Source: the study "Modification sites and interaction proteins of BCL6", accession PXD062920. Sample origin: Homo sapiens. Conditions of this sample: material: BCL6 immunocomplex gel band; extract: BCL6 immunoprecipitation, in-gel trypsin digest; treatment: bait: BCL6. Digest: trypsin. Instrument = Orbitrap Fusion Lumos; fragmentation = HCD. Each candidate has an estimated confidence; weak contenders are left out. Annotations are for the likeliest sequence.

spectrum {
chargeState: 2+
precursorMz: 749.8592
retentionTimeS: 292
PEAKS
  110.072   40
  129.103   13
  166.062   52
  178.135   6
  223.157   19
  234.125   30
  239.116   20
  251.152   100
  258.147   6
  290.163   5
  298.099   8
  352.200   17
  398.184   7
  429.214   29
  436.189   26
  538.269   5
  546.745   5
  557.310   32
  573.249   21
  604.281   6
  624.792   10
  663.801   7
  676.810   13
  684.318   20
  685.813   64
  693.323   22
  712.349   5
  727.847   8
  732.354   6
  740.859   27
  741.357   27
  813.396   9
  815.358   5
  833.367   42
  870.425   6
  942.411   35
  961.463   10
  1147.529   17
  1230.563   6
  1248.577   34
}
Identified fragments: 436.189 y3 +C(+57.02)EK | 573.249 y4 +H | 833.367 y6 +PY | 961.463 y7 +K | 1147.529 y9 +GE | 1248.577 y10 +T | 624.792 y10²⁺ | 693.323 y11²⁺ +H | 251.152 b2 +IH | 352.200 b3 +T | 538.269 b5 +GE | 676.810 b11²⁺ | 129.103 y1-H2O | 258.147 y2-H2O | 815.358 y6-H2O | 1230.563 y10-H2O | 684.318 y11-H2O²⁺ | 223.157 a2 | 740.859 precursor-H2O²⁺ | 741.357 precursor-NH3²⁺ | 239.116 internal HT | 298.099 internal HC(+57.02) | 398.184 internal PYH | 110.072 imm(H)
Assignment: IHTGEKPYHC(+57.02)EK (prob. 99%)
Modifications: carbamidomethylation on C10
Chemical formula: C65H99N19O20S
Calculated mass: 1497.7034 Da
Mass error: +0.3 ppm
Share of listed intensity explained: 63%
Protein: B-cell lymphoma 6 protein (BCL6, P41182)
Protein's organism: Homo sapiens
Measured neutral mass: 1497.704 Da
Order taken from the database: G4-E5, P7-Y8, C10-E11